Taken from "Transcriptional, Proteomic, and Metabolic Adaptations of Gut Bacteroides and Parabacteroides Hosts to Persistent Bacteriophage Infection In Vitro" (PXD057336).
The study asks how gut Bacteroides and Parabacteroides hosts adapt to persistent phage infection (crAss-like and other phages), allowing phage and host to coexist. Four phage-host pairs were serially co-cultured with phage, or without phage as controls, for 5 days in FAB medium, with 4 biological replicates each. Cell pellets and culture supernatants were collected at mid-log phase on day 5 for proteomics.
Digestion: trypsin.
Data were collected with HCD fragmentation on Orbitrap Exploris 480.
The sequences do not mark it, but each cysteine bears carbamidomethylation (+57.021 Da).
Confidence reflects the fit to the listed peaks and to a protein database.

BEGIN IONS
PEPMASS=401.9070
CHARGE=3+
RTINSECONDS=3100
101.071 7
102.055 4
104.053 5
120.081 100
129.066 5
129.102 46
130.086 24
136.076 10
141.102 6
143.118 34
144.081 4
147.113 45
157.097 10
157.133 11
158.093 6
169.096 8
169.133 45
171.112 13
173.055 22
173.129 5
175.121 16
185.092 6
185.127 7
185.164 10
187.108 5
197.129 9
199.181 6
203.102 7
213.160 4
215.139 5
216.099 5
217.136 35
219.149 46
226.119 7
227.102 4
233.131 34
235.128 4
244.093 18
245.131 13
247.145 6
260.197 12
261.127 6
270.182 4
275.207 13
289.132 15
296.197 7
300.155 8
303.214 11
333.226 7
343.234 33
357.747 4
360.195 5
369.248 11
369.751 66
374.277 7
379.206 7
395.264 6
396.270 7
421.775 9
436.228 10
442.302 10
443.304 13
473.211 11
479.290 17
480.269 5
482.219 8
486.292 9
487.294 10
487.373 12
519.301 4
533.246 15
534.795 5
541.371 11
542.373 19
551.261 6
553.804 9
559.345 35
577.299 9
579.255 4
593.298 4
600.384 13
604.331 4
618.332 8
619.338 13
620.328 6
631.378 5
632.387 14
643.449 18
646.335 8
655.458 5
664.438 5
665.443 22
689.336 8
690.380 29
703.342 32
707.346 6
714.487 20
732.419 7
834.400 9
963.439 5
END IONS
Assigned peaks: {"immonium F": 120.08, "y1-H2O": 129.10, "y1-NH3": 130.09, "y1": 147.11, "a2": 219.15, "DGA internal": 244.09, "b2": 247.15, "GVL internal": 270.18, "y2": 275.21, "y7++": 357.75, "GVLV internal": 369.25, "y3": 374.28, "y9++": 421.78, "y10++": 479.29, "y6": 643.45, "y7": 714.49}
Call: FVDGAAGVLVKK
Confidence: near certain, 99%
Theoretical neutral mass: 1202.7023 Da | Error: -2.6 ppm | Backbone bonds with an ion: 7 of 11 | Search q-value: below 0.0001 | Precursor neutral mass: 1202.699 Da
Probably co-isolated: M(+15.99)IVVPVK/2 at m/z 401.25, with b2 261.13, y3 343.23, b3 360.20, y4 442.30, y5 541.37